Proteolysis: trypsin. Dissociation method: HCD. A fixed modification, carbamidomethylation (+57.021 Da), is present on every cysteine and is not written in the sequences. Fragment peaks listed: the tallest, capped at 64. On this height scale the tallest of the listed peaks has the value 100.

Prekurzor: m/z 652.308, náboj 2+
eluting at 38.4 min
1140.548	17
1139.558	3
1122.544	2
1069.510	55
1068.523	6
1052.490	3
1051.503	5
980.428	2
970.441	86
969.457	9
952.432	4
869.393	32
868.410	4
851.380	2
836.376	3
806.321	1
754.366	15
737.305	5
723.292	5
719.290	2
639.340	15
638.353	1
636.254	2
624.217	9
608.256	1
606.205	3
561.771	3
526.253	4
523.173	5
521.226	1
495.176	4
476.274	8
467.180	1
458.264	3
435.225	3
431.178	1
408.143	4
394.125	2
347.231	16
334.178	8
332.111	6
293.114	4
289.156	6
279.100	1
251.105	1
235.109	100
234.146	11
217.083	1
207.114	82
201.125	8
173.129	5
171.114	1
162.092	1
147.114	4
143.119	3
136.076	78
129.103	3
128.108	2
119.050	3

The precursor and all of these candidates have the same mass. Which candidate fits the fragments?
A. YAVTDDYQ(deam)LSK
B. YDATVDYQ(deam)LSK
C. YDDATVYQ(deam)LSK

Selected: A, YAVTDDYQ(deam)LSK. Matches among the b and y ions: 13 for A, 8 for B and 8 for C.

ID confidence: confident, 99%
Matched peaks:
b2	235.109
y8	970.441
a2	207.114
Y immonium	136.076
y9	1069.510
y7	869.393
y10	1140.548
y3	347.231
y5	639.340
y6	754.366
y2	234.146
y4	476.274
b3	334.178
int VT	201.125
int TDD	332.111
y9-H2O	1051.503
int VT-CO	173.129
int DDYQ(deam)	523.173
int DYQ(deam)	408.143
int TDDY	495.176
y1	147.114
y9-H2O 2+	526.253
y8-H2O	952.432
int YQ(deam)	293.114
y9-NH3	1052.490
int AV-CO	143.119
y1-H2O	129.103
y4-H2O	458.264
b4	435.225
y10-H2O 2+	561.771
int DDY	394.125
y10-H2O	1122.544
y7-H2O	851.380
int TD	217.083
int DY-CO	251.105
int DY	279.100
int AV	171.114
int DYQ(deam)L	521.226
int VTDD	431.178